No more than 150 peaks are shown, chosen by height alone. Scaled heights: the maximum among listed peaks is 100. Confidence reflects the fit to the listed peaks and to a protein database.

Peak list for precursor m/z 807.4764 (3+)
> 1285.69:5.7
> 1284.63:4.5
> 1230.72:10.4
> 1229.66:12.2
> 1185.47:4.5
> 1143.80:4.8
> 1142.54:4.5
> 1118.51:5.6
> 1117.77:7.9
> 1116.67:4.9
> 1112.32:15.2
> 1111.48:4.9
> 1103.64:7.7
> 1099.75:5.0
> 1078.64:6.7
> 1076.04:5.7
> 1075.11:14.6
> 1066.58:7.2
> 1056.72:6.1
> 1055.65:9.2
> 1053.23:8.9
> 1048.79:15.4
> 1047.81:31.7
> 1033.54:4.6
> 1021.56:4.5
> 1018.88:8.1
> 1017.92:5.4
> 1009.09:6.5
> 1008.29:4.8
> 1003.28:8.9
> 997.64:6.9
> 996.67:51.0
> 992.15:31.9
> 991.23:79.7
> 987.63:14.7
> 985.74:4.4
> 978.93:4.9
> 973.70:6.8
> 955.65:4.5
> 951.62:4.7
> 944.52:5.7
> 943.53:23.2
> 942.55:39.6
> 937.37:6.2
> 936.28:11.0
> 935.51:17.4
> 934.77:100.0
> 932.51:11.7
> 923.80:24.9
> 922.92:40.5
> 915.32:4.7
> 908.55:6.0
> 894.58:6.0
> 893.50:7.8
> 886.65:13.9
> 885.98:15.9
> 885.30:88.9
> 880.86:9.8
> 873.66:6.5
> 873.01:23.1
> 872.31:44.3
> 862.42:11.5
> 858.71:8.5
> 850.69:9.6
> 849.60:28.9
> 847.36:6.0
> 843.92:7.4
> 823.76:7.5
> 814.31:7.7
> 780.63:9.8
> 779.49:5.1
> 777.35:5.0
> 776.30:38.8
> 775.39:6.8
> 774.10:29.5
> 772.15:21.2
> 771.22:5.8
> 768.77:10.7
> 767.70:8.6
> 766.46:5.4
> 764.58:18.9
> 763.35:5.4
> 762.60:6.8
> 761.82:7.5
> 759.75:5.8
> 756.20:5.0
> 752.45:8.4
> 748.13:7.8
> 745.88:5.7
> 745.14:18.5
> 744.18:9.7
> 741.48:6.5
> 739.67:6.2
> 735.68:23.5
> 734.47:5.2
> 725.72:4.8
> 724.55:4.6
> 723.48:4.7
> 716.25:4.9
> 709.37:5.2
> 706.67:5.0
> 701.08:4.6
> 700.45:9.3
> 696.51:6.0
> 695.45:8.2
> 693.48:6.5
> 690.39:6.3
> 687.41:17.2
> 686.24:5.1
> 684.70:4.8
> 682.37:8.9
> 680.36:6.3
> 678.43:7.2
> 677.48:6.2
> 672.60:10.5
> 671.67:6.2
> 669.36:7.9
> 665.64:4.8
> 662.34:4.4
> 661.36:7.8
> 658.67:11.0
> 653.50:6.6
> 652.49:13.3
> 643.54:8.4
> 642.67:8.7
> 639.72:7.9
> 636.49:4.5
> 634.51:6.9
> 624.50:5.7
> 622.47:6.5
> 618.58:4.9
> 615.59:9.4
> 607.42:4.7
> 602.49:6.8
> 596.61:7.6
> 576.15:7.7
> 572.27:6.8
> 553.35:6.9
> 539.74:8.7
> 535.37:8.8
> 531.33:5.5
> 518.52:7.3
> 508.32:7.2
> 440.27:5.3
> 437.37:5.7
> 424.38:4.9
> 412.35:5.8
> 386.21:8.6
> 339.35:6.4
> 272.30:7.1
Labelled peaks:
602.49: y5
942.55: y9
1055.65: y10
1229.66: y12
615.59: y12²⁺
700.45: y14²⁺
764.58: y15²⁺
849.60: y17²⁺
934.77: y19²⁺
991.23: y20²⁺
1047.81: y21²⁺
774.10: y23³⁺
440.27: b4
553.35: b5
652.49: b6
723.48: b7
893.50: b9
1021.56: b10
1078.64: b11
768.77: b16²⁺
535.37: b5-H2O
695.45: a7
885.30: y18²⁺ or y8
653.50: b6 M+1
943.53: y9 M+1
1056.72: y10 M+1
1230.72: y12 M+1
Rank 1: TPQLLVAAVQGLSSLGPVSVLDKK
Assignment confidence: almost certain, 99%
Modifications: none
Elemental formula: C109H190N28O33
Theoretical neutral mass: 2419.4050 Da
Explained intensity: 34%
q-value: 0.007
Precursor neutral mass: 2419.407 Da
Residues whose order the peaks leave open: P2-Q3, A8-V9, P17-S19, V20-K24

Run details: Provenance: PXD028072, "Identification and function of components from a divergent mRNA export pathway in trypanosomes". organism=Trypanosoma cruzi Dm28c. Conditions of this sample: strain: Dm28c; treatment: pull-down bait TcSub2. The protease used was trypsin. Instrument for these spectra: LTQ Orbitrap XL ETD. Fragment masses are of low resolution, good to about 0.5 m/z.